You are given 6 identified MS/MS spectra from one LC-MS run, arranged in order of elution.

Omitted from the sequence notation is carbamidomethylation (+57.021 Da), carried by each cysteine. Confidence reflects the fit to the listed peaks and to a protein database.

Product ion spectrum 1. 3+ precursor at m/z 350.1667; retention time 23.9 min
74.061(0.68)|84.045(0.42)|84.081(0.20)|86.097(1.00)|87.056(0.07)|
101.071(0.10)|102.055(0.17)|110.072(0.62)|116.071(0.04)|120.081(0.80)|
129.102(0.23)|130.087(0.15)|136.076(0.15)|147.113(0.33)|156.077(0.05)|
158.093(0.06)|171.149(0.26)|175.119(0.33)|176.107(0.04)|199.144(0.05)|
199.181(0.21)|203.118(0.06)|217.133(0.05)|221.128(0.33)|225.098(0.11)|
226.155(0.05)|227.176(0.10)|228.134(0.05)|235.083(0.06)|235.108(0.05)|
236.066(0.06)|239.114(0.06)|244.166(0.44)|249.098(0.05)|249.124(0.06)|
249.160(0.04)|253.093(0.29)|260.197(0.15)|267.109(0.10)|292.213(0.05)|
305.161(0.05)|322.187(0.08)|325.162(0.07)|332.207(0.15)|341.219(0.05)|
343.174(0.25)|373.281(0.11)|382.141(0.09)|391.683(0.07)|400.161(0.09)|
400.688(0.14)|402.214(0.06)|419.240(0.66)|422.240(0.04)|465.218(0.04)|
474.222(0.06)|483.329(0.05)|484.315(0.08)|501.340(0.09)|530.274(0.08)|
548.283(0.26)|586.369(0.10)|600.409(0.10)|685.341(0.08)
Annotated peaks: y1 +R (175.12), y2 +F (322.19), y3 +P (419.24), y4 +E (548.28), y5 +H (685.34), y5^2 (343.17), y6^2 +D (400.69), y7^2 +F (474.22), b2 +TF (249.12), y1-NH3 (158.09), y2-NH3 (305.16), y3-NH3 (402.21), y4-H2O (530.27), y6-H2O^2 (391.68), y7-H2O^2 (465.22), a1 (74.06), a2 (221.13), int DH-CO (225.10), int HE-CO (239.11), int HE-H2O (249.10), int DH (253.09), int HE (267.11), int FDH (400.16), imm E-H2O (84.05), imm E (102.06), imm H (110.07), imm F (120.08)
Call: TFDHEPFR (secure, 99%)

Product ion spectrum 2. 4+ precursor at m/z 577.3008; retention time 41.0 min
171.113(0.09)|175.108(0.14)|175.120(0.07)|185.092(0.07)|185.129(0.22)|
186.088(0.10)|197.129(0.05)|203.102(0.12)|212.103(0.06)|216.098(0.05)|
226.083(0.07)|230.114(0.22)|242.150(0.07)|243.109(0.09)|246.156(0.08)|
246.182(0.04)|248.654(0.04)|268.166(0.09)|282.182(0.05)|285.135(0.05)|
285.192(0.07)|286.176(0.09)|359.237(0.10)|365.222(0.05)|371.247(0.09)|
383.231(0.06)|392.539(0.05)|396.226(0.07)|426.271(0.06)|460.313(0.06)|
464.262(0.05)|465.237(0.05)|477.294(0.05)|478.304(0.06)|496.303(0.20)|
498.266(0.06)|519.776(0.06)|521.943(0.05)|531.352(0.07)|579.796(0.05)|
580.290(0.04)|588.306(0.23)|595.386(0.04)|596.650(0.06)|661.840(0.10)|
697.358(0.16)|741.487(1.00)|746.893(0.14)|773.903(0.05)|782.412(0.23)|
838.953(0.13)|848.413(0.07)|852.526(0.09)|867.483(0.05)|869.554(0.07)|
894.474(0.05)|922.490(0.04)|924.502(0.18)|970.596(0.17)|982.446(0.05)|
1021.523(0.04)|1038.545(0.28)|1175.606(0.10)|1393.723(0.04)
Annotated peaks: y1 +R (175.12), y2 +A (246.16), y3 +I (359.24), y4 +H (496.30), y4^2 (248.65), y8 (867.48), y9 +G (924.50), y10 +N (1038.55), y10^2 (519.78), y11 +H (1175.61), y11^2 (588.31), y11^3 (392.54), y12^2 +F (661.84), y13 +A (1393.72), y13^2 (697.36), y13^3 (465.24), y14^2 +V (746.89), y14^3 (498.27), y15^2 +A (782.41), y15^3 (521.94), y16^2 +L (838.95), b2 +TT (203.10), y10-NH3 (1021.52), y11-NH3^2 (579.80), y15-NH3^2 (773.90), y17-NH3^2 (894.47), b2-H2O (185.09), a2 (175.11), int AV (171.11), int NA (186.09), int TN (216.10), int QL (242.15), int NQ (243.11), int FH (285.14)
Call: TTNANQLAVAFHNGGSNIHIAR (secure, 99%)
Probable second peptide in the scan: ALTQPIATIVK [z=2] - b2 (185.13), y2 (246.18), b3 (286.18), y4 (460.31), y5 (531.35), y7 (741.49), y9 (970.60)

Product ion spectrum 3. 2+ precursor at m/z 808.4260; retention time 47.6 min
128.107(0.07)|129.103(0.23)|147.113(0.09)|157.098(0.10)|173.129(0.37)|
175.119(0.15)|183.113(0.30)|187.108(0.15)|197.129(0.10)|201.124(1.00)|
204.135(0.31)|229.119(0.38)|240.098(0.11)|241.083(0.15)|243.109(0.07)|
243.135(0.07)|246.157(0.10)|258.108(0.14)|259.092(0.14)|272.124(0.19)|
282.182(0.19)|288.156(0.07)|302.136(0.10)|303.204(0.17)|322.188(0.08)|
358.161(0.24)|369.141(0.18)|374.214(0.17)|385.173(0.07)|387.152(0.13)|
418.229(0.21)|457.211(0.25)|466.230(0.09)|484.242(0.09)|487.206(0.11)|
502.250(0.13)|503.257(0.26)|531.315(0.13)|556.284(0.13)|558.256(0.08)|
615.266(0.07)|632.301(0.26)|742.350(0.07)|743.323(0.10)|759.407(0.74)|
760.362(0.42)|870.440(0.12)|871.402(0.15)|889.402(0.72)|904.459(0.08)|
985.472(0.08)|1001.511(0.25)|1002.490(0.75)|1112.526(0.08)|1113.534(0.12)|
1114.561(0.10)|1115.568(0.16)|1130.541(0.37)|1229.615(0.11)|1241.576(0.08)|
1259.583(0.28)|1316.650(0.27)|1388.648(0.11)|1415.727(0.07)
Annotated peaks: y1 +K (147.11), y2 +G (204.14), y3 +V (303.20), y4 +D (418.23), y5 +L (531.32), y7 +PM (759.41), y9 +NQ (1001.51), y11 +DI (1229.62), y12 +S (1316.65), y13 +V (1415.73), b2 +VT (201.12), b5 +VSD (502.25), y1-H2O (129.10), y2-NH3 (187.11), y8-NH3 (870.44), b2-H2O (183.11), b3-H2O (282.18), b5-H2O (484.24), a2 (173.13), int DVG (272.12), int TVS (288.16), int VSD (302.14), int PMLD (457.21), int PMLDV (556.28)
Call: VTVSDINQPMLDVGK (secure, 99%)
Probable second peptide in the scan: DLEEQLEQEEQAR [z=2] - y1 (175.12), b2 (229.12), y2 (246.16), b3 (358.16), y3 (374.21), b4 (487.21), y4 (503.26), b5 (615.27), y5 (632.30), y6 (760.36), y7 (889.40), y8 (1002.49), y9 (1130.54), y10 (1259.58)

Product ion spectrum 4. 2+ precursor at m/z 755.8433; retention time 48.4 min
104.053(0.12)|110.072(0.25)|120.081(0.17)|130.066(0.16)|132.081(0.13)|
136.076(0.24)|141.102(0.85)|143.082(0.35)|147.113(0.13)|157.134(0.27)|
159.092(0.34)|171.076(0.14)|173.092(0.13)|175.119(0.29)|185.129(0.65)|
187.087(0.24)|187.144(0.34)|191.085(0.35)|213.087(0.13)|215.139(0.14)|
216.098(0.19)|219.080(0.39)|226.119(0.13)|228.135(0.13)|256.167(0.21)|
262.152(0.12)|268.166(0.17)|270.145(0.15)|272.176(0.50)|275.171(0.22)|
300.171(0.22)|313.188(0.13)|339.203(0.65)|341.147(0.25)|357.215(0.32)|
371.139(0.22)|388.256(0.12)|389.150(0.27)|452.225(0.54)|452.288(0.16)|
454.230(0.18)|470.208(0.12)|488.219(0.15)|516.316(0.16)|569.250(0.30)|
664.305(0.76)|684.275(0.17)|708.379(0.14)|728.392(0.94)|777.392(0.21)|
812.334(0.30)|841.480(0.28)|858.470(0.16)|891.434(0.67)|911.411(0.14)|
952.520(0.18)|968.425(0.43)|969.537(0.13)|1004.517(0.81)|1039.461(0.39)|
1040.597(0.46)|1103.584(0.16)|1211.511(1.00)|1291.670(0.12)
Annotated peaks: y1 +R (175.12), y2 +S (262.15), y4 +CF (569.25), y5 +D (684.28), y6 +Q (812.33), y7 +V (911.41), y8 +G (968.43), y9 +A (1039.46), y11 +GD (1211.51), b2 +LW (300.17), a2 (272.18), int AGV (228.14), imm F (120.08), imm W (159.09)
Call: LWGDAGVQDCFSR (secure, 99%)
Probable second peptide in the scan: SMSTVINLPDGGYR [z=2] - b2 (219.08), y4 (452.23), y6 (664.31), y7 (777.39), y8 (891.43), y9 (1004.52), y10 (1103.58), y12 (1291.67)

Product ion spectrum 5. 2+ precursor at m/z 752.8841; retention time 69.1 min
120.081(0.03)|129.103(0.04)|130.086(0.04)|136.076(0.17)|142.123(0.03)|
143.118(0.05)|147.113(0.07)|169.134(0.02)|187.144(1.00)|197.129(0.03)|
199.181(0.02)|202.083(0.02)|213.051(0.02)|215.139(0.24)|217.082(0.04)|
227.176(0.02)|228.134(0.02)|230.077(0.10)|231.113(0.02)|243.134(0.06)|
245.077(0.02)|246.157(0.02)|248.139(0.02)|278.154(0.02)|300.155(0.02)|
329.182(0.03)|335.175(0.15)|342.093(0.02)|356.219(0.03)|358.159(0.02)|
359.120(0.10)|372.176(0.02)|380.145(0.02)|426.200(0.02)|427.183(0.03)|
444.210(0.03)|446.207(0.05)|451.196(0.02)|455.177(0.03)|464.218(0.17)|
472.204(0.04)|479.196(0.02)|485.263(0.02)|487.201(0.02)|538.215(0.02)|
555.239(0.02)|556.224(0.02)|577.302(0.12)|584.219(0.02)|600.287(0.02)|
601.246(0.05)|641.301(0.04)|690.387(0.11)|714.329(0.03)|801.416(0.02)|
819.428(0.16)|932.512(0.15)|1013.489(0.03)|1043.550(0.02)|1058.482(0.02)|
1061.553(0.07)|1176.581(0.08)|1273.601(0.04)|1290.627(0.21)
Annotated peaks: y1 +K (147.11), y2 +M (278.15), y3 +G (335.18), y4 +E (464.22), y5 +I (577.30), y6 +L (690.39), y7 +E (819.43), y8 +L (932.51), y9 +E (1061.55), y10 +D (1176.58), y11 +N (1290.63), b2 +TL (215.14), b3 +N (329.18), b4 +D (444.21), y1-H2O (129.10), y1-NH3 (130.09), y4-H2O (446.21), y7-H2O (801.42), y9-H2O (1043.55), y11-NH3 (1273.60), b2-H2O (197.13), b4-H2O (426.20), b4-NH3 (427.18), b5-H2O (555.24), b5-NH3 (556.22), a2 (187.14), int LI-CO (199.18), int ND-CO (202.08), int DE-CO (217.08), int LI (227.18), int LN (228.13), int ND (230.08), int EL (243.13), int DE (245.08), int IEG (300.16), int LEL (356.22), int DEL (358.16), int NDE (359.12), int ELE (372.18), int LNDE (472.20), int ELEL (485.26), int DELE (487.20)
Call: TLNDELELIEGMK (probable, 90%) / TLNDELEIIEGMK (outside chance, 5%)

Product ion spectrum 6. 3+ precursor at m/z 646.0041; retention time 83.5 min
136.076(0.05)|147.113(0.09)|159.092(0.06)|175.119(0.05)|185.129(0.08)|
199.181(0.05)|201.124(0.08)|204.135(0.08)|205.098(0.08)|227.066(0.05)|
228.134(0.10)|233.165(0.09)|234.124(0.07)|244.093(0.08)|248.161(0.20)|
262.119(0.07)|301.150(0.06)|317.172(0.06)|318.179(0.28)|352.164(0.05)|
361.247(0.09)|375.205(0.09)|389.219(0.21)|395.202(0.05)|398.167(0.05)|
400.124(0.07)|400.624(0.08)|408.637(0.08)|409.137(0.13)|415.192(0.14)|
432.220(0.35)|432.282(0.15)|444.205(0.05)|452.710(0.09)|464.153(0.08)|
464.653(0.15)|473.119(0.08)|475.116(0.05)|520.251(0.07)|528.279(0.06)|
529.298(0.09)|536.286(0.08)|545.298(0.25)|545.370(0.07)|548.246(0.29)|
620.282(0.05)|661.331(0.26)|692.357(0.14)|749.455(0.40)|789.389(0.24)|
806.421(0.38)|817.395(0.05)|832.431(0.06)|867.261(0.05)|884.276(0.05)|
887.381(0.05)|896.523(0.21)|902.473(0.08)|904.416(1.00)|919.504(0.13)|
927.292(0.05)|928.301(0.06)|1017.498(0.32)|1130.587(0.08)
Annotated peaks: y1 +K (147.11), y2 +G (204.14), y3 +N (318.18), y4 +N (432.22), y5 +I (545.30), y7 +NF (806.42), y8 +L (919.50), b4 (548.25), b5 +I (661.33), b6 +Q (789.39), b6^2 (395.20), b7 +D (904.42), b7^2 (452.71), b8 +L (1017.50), b9 +L (1130.59), y3-NH3 (301.15), y4-NH3 (415.19), y5-NH3 (528.28), y8-NH3 (902.47), b7-NH3 (887.38), b7-NH3^2 (444.21), a4 (520.25), int LN (228.13), int NF-CO (234.12), int QD (244.09), int NF (262.12), int LNF (375.21)
Call: FRDEIQDLLNFINNGK (secure, 99%)

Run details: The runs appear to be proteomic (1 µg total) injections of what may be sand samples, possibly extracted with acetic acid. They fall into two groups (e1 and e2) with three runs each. The digesting enzyme was trypsin. The peptide ions were fragmented by HCD.